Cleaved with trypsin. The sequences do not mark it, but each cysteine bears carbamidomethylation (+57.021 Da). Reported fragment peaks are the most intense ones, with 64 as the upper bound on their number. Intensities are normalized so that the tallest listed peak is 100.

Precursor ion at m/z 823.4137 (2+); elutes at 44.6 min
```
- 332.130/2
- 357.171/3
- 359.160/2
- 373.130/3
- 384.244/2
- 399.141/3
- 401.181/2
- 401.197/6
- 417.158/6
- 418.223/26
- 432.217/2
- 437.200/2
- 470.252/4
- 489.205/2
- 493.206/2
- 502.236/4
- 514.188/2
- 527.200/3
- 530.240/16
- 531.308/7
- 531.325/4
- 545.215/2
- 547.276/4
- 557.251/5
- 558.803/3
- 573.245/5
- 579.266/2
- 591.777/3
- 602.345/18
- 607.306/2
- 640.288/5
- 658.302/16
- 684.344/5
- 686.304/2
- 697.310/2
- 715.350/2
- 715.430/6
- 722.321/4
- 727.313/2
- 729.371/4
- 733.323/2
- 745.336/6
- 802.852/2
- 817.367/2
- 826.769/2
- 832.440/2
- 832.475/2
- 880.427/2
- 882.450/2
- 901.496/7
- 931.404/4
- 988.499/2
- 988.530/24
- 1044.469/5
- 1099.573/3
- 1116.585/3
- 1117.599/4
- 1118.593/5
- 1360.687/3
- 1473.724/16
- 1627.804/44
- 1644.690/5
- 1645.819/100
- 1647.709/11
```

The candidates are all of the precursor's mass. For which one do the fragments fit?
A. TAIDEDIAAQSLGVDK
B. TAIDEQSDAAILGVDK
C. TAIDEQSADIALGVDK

Answer: C

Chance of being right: 99%
Annotation:
y4: 418.223
y5: 531.308
y6: 602.345
y7: 715.430
y9: 901.496
y10: 988.530
y11: 1116.585
y11²⁺: 558.803
y14: 1473.724
b4: 401.197
b5: 530.240
b6: 658.302
b7: 745.336
b9: 931.404
b10: 1044.469
y11-NH3: 1099.573
b6-H2O: 640.288
b7-H2O: 727.313
precursor: 1645.819